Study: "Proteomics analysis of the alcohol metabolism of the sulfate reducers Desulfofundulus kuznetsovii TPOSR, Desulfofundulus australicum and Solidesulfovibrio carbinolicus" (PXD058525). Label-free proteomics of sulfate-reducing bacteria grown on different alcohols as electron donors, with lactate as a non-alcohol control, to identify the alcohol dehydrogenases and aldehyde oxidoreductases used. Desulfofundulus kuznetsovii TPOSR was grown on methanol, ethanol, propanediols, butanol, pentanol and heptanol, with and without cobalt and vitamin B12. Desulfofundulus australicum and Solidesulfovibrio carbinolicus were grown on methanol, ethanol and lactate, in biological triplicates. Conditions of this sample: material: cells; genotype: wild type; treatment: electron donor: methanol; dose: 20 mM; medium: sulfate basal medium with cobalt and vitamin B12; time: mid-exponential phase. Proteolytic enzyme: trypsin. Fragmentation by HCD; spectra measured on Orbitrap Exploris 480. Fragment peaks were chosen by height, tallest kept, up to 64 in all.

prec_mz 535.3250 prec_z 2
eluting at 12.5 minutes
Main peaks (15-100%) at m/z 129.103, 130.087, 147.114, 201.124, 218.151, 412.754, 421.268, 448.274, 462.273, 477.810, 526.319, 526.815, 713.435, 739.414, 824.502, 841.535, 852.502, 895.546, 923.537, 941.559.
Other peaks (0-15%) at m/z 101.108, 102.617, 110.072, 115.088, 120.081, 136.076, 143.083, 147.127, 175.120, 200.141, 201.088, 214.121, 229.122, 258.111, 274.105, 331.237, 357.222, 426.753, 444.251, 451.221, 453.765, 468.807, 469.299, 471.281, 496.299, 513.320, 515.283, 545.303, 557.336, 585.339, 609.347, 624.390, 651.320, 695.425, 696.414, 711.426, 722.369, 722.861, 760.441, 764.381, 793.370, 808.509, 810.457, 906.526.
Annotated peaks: {"y1": 147.114, "y2": 218.151, "y3": 331.237, "y5": 557.336, "y6": 713.435, "y6++": 357.222, "y7": 841.535, "y7++": 421.268, "y8++": 477.810, "b2": 229.122, "b4": 513.320, "b6": 739.414, "b7": 852.502, "b7++": 426.753, "b8": 923.537, "b8++": 462.273, "y1-H2O": 129.103, "y1-NH3": 130.087, "y2-H2O": 200.141, "y6-H2O": 695.425, "y6-NH3": 696.414, "y7-NH3": 824.502, "y7-NH3++": 412.754, "y8-H2O++": 468.807, "y8-NH3++": 469.299, "b8-NH3++": 453.765, "a2": 201.124, "a8": 895.546, "p-H2O++": 526.319, "p-NH3++": 526.815, "imm(K)": 101.108}
First choice: DLKRPELAK
Probability correct: 0.99
Chemical formula: C47H84N14O14
Calculated mass: 1068.6291 Da
Mass error: +5.9 ppm
Explained intensity: 80%
Bond coverage: 7 of 8
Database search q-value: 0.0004
Neutral mass: 1068.635 Da
Order taken from the database: P5-E6